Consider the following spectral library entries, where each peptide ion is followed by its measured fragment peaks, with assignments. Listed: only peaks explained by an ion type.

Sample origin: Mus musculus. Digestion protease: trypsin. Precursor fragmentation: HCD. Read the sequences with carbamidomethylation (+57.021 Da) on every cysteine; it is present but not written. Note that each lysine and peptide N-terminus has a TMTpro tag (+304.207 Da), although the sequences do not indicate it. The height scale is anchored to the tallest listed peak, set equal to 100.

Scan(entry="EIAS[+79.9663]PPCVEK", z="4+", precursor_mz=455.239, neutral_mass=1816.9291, peaks=[(226.163, 8, "y1++"), (281.679, 5, "y2-H2O++"), (305.214, 34, "intact tag"), (355.143, 5, "internal PPC"), (406.261, 11, "a1"), (434.256, 92, "b1"), (451.319, 100, "y1"), (517.284, 5, "y6++"), (519.344, 10, "a2"), (529.329, 6, "b2-H2O"), (547.340, 59, "b2"), (562.351, 26, "y2-H2O"), (580.361, 42, "y2"), (618.377, 7, "b3"), (679.429, 7, "y3"), (687.398, 20, "b4-H3PO4"), (784.451, 5, "b5-H3PO4"), (839.460, 4, "y4"), (936.513, 8, "y5")])
Confidence: high

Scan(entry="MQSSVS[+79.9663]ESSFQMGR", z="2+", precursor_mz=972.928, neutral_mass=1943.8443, peaks=[(175.118, 8, "y1"), (232.140, 4, "y2"), (305.214, 10, "intact tag"), (363.180, 5, "y3"), (408.259, 6, "a1"), (436.254, 15, "b1"), (536.317, 5, "a2"), (564.312, 11, "b2"), (638.304, 5, "y5"), (651.344, 7, "b3"), (725.338, 5, "y6"), (738.377, 6, "b4"), (812.369, 13, "y7"), (837.444, 4, "b5"), (923.938, 100, "prec-H3PO4++"), (941.413, 9, "y8"), (1010.432, 7, "y9-H3PO4"), (1109.502, 4, "y10-H3PO4"), (1196.533, 10, "y11-H3PO4"), (1283.567, 9, "y12-H3PO4"), (1411.622, 7, "y13-H3PO4")])
Confidence: high

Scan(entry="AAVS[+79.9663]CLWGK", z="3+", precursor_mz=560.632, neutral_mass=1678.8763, peaks=[(159.091, 49, "W immonium"), (305.214, 5, "intact tag"), (339.200, 26, "y3-NH3++"), (347.713, 1, "y3++"), (348.256, 2, "a1"), (376.251, 15, "b1"), (419.293, 2, "a2"), (447.288, 35, "b2"), (451.319, 16, "y1"), (490.330, 1, "y2-H2O"), (508.341, 100, "y2"), (518.361, 2, "a3"), (546.356, 13, "b3"), (615.378, 12, "b4-H3PO4"), (677.393, 2, "y3-NH3"), (694.420, 41, "y3"), (775.408, 42, "b5-H3PO4"), (807.504, 2, "y4"), (888.492, 22, "b6-H3PO4"), (958.472, 1, "a6"), (986.468, 2, "b6")])
Confidence: high